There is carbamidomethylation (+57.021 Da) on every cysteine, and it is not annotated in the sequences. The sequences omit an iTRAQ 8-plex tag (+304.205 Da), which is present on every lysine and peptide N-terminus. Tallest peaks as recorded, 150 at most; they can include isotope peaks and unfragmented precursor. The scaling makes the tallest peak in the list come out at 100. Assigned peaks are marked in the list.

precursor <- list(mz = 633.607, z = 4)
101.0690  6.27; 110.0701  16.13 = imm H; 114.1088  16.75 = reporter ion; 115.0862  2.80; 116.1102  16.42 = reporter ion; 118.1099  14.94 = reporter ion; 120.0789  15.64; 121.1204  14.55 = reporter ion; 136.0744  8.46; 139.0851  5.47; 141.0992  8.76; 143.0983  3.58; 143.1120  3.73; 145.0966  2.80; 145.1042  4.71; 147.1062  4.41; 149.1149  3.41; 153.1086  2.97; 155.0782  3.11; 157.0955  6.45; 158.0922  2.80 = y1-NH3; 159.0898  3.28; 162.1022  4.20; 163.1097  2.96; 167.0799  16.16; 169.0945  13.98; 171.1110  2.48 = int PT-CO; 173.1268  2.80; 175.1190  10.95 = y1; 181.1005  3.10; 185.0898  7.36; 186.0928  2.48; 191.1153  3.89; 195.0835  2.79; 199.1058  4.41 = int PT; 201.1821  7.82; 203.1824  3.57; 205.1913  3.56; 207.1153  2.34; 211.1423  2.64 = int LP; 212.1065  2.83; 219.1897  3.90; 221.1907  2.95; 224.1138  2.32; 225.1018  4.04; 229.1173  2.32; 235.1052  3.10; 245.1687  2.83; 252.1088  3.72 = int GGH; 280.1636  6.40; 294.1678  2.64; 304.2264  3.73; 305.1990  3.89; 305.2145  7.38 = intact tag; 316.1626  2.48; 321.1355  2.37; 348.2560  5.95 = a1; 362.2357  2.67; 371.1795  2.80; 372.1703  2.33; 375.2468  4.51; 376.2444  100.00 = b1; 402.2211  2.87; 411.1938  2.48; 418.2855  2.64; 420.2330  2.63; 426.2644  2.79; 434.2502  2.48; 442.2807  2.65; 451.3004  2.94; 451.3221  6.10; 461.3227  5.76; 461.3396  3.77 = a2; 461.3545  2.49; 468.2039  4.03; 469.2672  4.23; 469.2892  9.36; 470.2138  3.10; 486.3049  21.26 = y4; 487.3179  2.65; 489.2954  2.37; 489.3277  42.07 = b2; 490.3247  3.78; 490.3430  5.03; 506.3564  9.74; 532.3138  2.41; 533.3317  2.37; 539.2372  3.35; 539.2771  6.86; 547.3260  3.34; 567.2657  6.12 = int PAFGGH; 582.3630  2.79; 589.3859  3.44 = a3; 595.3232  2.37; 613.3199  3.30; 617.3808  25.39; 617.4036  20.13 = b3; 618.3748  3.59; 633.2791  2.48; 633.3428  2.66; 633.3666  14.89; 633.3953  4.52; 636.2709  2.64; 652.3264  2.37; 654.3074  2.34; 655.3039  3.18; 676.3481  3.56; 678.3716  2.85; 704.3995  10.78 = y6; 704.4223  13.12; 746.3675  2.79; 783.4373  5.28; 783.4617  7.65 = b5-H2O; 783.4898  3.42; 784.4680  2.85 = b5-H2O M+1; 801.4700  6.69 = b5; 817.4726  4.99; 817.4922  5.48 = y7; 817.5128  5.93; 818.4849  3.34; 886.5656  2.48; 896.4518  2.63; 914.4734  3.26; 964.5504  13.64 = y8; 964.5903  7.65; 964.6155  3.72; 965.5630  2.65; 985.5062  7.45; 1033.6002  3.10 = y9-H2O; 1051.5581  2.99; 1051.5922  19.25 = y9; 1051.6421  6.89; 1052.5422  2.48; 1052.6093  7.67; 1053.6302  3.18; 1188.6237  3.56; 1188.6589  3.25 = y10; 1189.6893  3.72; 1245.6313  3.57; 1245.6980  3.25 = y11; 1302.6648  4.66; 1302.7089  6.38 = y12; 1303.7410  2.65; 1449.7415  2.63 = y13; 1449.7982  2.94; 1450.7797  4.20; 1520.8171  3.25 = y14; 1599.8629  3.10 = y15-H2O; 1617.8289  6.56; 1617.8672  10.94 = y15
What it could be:
1) ALQPSLPAFGGHSFLAFPTLR 99%
Mods: only the fixed ones; Chemical formula: C113[13C]7H183N30[15N]O29; Matched intensity: 44%; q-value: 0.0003; Species: Felis catus; Neutral mass: 2530.399 Da

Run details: Source species: Felis catus. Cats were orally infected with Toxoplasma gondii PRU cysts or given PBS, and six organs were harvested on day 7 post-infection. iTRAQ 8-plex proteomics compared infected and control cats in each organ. Conditions of this sample: time: 7 days post-infection. The proteins had been digested by trypsin. The peptides were measured on TripleTOF 5600.